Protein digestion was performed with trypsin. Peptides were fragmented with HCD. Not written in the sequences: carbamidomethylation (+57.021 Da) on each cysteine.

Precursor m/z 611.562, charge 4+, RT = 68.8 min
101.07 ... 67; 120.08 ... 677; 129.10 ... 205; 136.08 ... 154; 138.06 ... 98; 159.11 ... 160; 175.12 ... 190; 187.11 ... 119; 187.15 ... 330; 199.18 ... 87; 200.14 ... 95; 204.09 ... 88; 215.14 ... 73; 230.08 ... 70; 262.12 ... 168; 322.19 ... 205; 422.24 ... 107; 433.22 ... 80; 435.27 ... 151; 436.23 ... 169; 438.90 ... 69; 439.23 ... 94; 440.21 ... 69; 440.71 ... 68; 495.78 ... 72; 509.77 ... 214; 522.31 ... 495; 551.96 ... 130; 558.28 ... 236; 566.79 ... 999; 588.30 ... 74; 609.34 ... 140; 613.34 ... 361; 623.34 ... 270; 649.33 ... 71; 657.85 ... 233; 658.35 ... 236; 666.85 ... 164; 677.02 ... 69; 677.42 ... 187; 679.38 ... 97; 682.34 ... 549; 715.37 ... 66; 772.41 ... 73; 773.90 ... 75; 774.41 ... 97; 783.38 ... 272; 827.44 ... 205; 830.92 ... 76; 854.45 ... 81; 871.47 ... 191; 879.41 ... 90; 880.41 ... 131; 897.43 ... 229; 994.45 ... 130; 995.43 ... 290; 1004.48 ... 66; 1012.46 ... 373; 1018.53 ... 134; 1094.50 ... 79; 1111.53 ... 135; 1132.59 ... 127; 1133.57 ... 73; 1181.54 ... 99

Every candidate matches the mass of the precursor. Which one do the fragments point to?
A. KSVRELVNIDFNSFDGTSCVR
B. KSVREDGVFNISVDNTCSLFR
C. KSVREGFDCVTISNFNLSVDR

Answer: B
Matched b and y fragment ions: 1 for A, 21 for B and 1 for C.

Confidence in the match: secure, 99%
Peaks accounted for: {"b10^2": 566.79, "Imm-F": 120.08, "y5": 682.34, "y4": 522.31, "y8": 1012.46, "y8-NH3": 995.43, "y6": 783.38, "b11^2": 623.34, "b12-NH3^2": 658.35, "b10-NH3^2": 558.28, "b12-H2O^2": 657.85, "y7": 897.43, "b9^2": 509.77, "y2": 322.19, "b8": 871.47, "y1": 175.12, "b8^2": 436.23, "internal FN": 262.12, "b12^2": 666.85, "internal SV-CO": 159.11, "y3": 435.27, "y9": 1111.53, "b9": 1018.53, "y7-NH3": 880.41, "y8-H2O": 994.45, "b10": 1132.59, "internal SV": 187.11, "y10-NH3": 1181.54, "y7-H2O": 879.41, "b8-NH3": 854.45, "y9-NH3": 1094.50, "b15^2": 830.92, "b14^2": 773.90, "b7": 772.41, "internal DN": 230.08, "y7-H2O^2": 440.21, "y7-NH3^2": 440.71, "b6": 715.37}